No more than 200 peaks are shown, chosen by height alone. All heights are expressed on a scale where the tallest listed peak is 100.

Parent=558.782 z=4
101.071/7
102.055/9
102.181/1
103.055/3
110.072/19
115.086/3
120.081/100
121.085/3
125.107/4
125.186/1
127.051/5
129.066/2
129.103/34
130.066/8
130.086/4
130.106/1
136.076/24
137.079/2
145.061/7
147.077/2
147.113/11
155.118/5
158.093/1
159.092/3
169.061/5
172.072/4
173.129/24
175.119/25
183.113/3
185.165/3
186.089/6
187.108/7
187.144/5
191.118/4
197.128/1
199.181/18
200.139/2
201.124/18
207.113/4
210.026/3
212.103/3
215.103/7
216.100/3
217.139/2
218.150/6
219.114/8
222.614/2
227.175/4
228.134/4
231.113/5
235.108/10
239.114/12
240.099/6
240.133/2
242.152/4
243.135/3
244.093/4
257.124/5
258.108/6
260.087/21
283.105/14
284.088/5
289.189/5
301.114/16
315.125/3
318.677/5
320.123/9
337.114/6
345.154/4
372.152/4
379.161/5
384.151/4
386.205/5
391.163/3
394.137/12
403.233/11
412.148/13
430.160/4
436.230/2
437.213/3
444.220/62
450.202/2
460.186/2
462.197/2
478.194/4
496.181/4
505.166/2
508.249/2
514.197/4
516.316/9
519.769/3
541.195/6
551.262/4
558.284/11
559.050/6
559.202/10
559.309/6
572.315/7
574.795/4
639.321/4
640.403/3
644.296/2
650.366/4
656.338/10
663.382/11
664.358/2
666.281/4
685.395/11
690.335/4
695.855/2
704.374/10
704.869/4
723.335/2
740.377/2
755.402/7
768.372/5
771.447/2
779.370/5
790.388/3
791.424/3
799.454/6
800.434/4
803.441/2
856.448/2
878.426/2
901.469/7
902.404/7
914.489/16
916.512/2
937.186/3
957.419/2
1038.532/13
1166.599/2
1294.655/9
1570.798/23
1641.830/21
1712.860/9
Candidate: LSGDFAAYLQQHTDLKPGDR - 0.99
Modifications: none
Formula: C98H150N28O32
Calculated mass: 2231.0971 Da
Bond coverage: 14 of 19
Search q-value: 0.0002
Assignments: 120.081 (immonium F) | 444.220 (y4) | 175.119 (y1) | 173.129 (a2) | 136.076 (immonium Y) | 1570.798 (y13) | 1641.830 (y14) | 260.087 (int SGD) | 110.072 (immonium H) | 201.124 (b2) | 1038.532 (y9) | 239.114 (int HT) | 685.395 (y6) | 235.108 (int AY) | 704.374 (y12++) | 320.123 (int GDF) | 1712.860 (y15) | 1294.655 (y11) | 219.114 (int FA) | 145.061 (int SG) | 101.071 (immonium Q) | 572.315 (y5) | 901.469 (y8) | 257.124 (int QQ) | 127.051 (int SG-H2O) | 191.118 (int FA-CO) | 242.152 (int LQ) | 639.321 (y11-NH3++) | 800.434 (y7) | 207.113 (int AY-CO) | 574.795 (y10-H2O++) | 519.769 (y9++) | 391.163 (int GDFA) | 121.085 (immonium F M+1) | 183.113 (b2-H2O) | 137.079 (immonium Y M+1) | 644.296 (b7-H2O) | 695.855 (y12-NH3++) | 1166.599 (y10) | 222.614 (y4++) | 240.133 (b3-H2O) | 158.093 (y1-NH3)

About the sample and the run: Digestion of the proteins employed trypsin. For these measurements the instrument was Orbitrap Fusion. Where isotope peaks gave a fragment's charge, it was converted to its singly charged m/z.